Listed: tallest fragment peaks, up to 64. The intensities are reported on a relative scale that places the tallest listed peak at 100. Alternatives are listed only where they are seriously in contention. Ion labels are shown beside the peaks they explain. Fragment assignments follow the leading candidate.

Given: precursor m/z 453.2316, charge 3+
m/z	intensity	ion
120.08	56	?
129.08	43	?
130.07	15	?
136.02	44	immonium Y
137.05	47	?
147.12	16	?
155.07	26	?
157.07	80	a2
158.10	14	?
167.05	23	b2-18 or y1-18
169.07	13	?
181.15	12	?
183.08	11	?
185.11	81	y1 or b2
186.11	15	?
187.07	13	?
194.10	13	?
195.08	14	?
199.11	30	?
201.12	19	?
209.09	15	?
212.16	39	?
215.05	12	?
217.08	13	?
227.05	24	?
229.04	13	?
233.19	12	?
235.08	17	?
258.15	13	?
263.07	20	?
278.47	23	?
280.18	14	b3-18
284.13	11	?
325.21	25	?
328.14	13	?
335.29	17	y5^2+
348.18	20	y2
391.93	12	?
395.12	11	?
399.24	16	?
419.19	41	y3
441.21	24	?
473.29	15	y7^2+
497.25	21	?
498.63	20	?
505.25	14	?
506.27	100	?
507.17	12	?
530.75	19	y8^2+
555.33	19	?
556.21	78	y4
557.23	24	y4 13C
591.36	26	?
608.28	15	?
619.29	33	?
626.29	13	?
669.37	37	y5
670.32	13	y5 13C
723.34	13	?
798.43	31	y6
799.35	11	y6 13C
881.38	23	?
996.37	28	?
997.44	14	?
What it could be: {"LALDM[Oxidation]EIHAYR[Label:13C(6)15N(4)]": "99%"}
Precursor mass error: -0.4 ppm | Bonds covered: 7 of 10 | Protein's organism: Homo sapiens | Precursor neutral mass: 1356.673 Da | Order taken from the database: L1-L3, Y10-R11

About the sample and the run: organism=Homo sapiens. The instrument was Orbitrap Fusion. MS2 resolution: low (0.5 m/z tolerance).